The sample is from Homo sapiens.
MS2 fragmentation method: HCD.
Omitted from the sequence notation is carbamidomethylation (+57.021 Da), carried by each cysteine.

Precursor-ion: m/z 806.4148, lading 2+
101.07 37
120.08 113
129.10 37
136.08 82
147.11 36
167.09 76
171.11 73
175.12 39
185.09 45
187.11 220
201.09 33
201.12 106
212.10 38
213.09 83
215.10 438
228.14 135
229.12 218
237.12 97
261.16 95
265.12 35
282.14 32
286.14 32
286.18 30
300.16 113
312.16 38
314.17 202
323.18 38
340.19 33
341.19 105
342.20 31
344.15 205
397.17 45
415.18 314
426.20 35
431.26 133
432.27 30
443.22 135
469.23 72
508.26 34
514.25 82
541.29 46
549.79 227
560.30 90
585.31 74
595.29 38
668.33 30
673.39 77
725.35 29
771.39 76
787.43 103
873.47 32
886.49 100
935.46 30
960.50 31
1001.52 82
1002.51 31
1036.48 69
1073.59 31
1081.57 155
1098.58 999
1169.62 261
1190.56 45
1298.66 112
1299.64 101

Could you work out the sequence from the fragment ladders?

Taking the precursor at m/z 806.4148 with its charge of 2+, we get a neutral mass of 1610.815 Da.

y series, C-terminal residue first, counted from water plus a proton (19.018):
y1 147.11: +128.09 = K
y(n) 261.16: +114.05 = maybe N, or G + G
y(n) 431.26: +170.10 = tentatively A + V, or G + L/I, order unknown
y(n) 560.30: +129.04 = E
y(n) 673.39: +113.09 = L/I
y(n) 787.43: +114.04 = N
y(n) 886.49: +99.06 = V
y(n) 1001.52: +115.03 = D
y(n) 1098.58: +97.06 = P
y(n) 1169.62: +71.04 = A
y(n) 1298.66: +129.04 = E
MH+ exceeds the last y ion by 313.16, corresponding to residues not identified by this step

We read the b series from the N-terminus, starting from a proton (1.007):
b2 215.10: +214.09 = tentatively D + V, order unknown
b3 314.17: +99.07 = V
b4 443.22: +129.05 = E
b5 514.25: +71.03 = A

That gives {214.09}VEAPDVNLE{170.10}{114.05}K; these steps do not settle the rest. I and L are not distinguished.

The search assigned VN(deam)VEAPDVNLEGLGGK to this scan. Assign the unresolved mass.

Gap 214.09 -> VN(deam) (214.095)
Gap 170.10 -> GL (170.106)
Gap 114.05 -> GG (114.043)
Whole peptide: calculated 1610.815 Da, measured 1610.815.

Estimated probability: 99%
Peak assignments:
1098.58: y11
215.10: b2
415.18: int N(deam)VEA
1169.62: y12
549.79: y11++
187.11: a2
229.12: int VE
344.15: int N(deam)VE
314.17: b3
443.22: b4
228.14: int NL
431.26: y5
300.16: int VEA
1298.66: y13
201.12: int VE-CO
787.43: y8
886.49: y9
261.16: y3
560.30: y6
213.09: int PD
514.25: b5
1001.52: y10
673.39: y7
585.31: y12++
171.11: int GL
185.09: int PD-CO
312.16: int PDV
129.10: y1-H2O
147.11: y1
426.20: int PDVN
201.09: int EA
282.14: int VEA-H2O
668.33: int PDVNLE
286.18: a3